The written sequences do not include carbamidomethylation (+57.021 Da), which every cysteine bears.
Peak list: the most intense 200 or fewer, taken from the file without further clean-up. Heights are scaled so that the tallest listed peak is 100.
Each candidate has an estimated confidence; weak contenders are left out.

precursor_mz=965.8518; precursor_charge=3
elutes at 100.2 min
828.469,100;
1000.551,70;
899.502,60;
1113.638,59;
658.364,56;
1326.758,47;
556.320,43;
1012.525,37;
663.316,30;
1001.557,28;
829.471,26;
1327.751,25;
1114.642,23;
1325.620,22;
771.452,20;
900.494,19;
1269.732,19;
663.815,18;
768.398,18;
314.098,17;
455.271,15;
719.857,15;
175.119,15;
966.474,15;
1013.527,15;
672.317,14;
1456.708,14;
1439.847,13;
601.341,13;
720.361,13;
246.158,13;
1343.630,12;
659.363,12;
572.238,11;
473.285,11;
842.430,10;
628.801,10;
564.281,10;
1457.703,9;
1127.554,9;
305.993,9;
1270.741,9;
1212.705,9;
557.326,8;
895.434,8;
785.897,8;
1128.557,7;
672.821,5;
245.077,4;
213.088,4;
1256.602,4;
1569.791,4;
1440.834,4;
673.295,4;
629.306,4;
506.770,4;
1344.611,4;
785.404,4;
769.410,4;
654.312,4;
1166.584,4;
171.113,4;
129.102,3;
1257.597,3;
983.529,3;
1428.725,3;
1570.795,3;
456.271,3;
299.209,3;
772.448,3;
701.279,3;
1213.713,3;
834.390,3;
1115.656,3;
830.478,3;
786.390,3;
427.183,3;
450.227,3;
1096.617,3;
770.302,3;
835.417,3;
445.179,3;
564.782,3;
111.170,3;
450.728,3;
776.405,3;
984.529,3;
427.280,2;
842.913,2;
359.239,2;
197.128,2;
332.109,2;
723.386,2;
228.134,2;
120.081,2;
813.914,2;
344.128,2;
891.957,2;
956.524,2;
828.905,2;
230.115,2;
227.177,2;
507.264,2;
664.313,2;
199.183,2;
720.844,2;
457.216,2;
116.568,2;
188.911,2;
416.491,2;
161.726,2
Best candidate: RANITPDMIDESLLGGVLTAGLGQNIAR, confident
Error: +1.8 ppm; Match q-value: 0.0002; Neutral mass: 2894.534 Da; Stretches of unproven order: R1-I4, P6-D7
What each peak is: y8 at 828.469, y10 at 1000.551, y9 at 899.502, y11 at 1113.638, y6 at 658.364, y14 at 1326.758, b5 at 556.320, b9 at 1012.525, b12-H2O^2 at 663.316, y10 13C at 1001.557, y8 13C at 829.471, y14 13C at 1327.751, y11 13C at 1114.642, b12-H2O at 1325.620, y7 at 771.452, y13 at 1269.732, b12-H2O^2 13C at 663.815, b7 at 768.398, int DES-H2O at 314.098, b4 at 455.271, b13-H2O^2 at 719.857, y1 at 175.119, b9 13C at 1013.527, b12^2 at 672.317, b13 at 1456.708, y15 at 1439.847, y5 at 601.341, b13-H2O^2 13C at 720.361, y2 at 246.158, b12 at 1343.630, y6 13C at 659.363, int PDMID at 572.238, y4 at 473.285, b16^2 at 842.430, b11^2 at 628.801, b10^2 at 564.281, b13 13C at 1457.703, b10 at 1127.554, y13 13C at 1270.741, y12 at 1212.705, b5 13C at 557.326, b10 13C at 1128.557, b12^2 13C at 672.821, int DE at 245.077, int PD at 213.088, b11 at 1256.602, b14 at 1569.791, b11^2 13C at 629.306, b9^2 at 506.770, b14^2 at 785.404, int LG at 171.113, b11 13C at 1257.597, y10-NH3 at 983.529, a13 at 1428.725, b14 13C at 1570.795, b4 13C at 456.271, int PDMIDE at 701.279, y12 13C at 1213.713, y8 13C2 at 830.478, b8^2 at 450.227, y11-NH3 at 1096.617, int TPDM at 445.179, b10^2 13C at 564.782, b8^2 13C at 450.728, b14-H2O^2 at 776.405, a9 at 984.529, a4 at 427.280, y3 at 359.239, int DES at 332.109, int NI at 228.134, b15^2 at 813.914, int PDM at 344.128, b17^2 at 891.957, int TAG at 230.115, int LL at 227.177, b12-H2O^2 13C2 at 664.313

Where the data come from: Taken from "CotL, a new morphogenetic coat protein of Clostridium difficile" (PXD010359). The sample was sourced from Clostridioides difficile 630. Sample conditions: strain: 630; material: spores; extract: total spore proteins, urea 8 M. The proteins had been digested by trypsin. Acquisition details: instrument Q Exactive HF, fragmentation HCD.